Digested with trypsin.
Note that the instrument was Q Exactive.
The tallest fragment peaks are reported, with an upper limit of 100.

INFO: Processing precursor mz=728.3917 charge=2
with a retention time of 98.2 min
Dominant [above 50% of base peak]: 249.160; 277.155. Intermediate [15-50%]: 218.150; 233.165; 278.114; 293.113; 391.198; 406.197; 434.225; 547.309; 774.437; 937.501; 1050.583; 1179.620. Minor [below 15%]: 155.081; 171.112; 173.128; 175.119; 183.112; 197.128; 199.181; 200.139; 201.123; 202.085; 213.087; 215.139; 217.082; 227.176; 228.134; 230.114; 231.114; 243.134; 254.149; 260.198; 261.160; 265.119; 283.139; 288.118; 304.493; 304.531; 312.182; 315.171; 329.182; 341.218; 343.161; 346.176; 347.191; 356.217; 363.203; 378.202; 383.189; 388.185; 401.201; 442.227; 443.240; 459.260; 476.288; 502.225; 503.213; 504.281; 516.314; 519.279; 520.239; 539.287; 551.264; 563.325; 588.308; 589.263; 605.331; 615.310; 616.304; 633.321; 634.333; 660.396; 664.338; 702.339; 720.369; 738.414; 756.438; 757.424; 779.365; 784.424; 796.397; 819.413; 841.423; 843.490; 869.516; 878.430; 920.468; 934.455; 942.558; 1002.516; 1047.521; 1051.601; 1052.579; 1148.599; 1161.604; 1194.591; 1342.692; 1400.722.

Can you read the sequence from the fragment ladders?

The precursor ion at m/z 728.3917 carries charge 2+, so its neutral mass is 1454.769 Da.

y series, reading in from the C-terminus, initial value water plus a proton (19.018):
y2 218.150: +199.132 = possibly A + K
y4 434.225: +216.075 = possibly D + T, or E + S
y5 547.309: +113.084 = L/I
y6 660.396: +113.087 = L/I
y7 774.437: +114.041 = N
y8 937.501: +163.064 = Y
y9 1050.583: +113.082 = L/I
y10 1179.620: +129.037 = E
y11 1342.692: +163.072 = Y
Mass difference, last y ion to MH+: 113.08 = L/I

The b ladder begins at 1.007 (a proton) and is read from the N-terminus:
b2 277.155: +276.148 = possibly L/I + Y
b3 406.197: +129.042 = E
b4 519.279: +113.082 = L/I

These singly charged ions give only part of the sequence: LYELYNLL{216.075}{199.132}. Any L could be I.

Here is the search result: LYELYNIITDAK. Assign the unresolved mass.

TD weighs 216.075, for the gap of 216.075.
AK weighs 199.132, for the gap of 199.132.
Calculated mass 1454.766 Da; observed 1454.769 Da.

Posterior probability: 0.99
Assigned peaks: int. IT-H2O (197.128); int. II-CO (199.181); y2-H2O (200.139); y2-NH3 (201.123); int. IT (215.139); int. TD (217.082); y2 (218.150); int. II (227.176); int. NI (228.134); int. EL (243.134); a2 (249.160); int. YE-CO (265.119); b2 (277.155); int. YN (278.114); int. TDA (288.118); int. YE (293.113); int. NII (341.218); a3 (378.202); b3-H2O (388.185); int. LYN (391.198); int. ITDA (401.201); b3 (406.197); y4 (434.225); int. LYNI (504.281); b4 (519.279); int. ELYN (520.239); y5 (547.309); y6 (660.396); b5-H2O (664.338); y7 (774.437); b6-NH3 (779.365); y8-NH3 (920.468); y8 (937.501); y9 (1050.583); y10 (1179.620); y11 (1342.692)